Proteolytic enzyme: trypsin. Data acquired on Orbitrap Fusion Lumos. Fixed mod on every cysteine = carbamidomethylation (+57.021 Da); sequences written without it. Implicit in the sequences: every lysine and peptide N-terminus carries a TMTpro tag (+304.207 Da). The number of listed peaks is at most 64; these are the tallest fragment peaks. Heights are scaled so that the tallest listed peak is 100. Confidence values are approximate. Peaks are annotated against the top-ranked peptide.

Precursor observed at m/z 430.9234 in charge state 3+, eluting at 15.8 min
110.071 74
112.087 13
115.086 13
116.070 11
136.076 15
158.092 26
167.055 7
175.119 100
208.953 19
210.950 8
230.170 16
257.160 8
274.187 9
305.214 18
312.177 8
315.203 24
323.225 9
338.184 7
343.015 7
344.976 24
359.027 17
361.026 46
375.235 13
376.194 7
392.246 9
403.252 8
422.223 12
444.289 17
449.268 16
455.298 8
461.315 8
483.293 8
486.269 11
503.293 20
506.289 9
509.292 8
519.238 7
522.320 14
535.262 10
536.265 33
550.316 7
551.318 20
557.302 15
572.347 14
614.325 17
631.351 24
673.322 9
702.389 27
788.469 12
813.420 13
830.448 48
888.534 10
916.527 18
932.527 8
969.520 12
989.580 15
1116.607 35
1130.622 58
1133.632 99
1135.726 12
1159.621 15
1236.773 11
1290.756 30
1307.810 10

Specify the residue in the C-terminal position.
R, arginine.

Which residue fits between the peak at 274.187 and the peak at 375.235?
The spacing of 101.048 matches threonine (T), whose residue mass is 101.048.

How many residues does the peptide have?
8 residues in total.

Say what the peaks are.
112.087,imm R-NH3
158.092,y1-NH3
175.119,y1
257.160,y2-NH3
274.187,y2
305.214,cleaved tag
375.235,y3
461.315,b1
486.269,y4-NH3
503.293,y4
509.292,b6 2+
550.316,b7-NH3 2+
572.347,b2-NH3
614.325,y5-NH3
631.351,y5
702.389,y6
788.469,b4
813.420,y7-NH3
830.448,y7
888.534,a5
916.527,b5
1290.756,prec

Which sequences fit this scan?
  RQAQQTVR [near certain]

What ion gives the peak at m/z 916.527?
Ion b5 is the peak at m/z 916.527: the first 5 residues (RQAQQ), charge 1+.

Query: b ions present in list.
b1, b4, b5 and b6.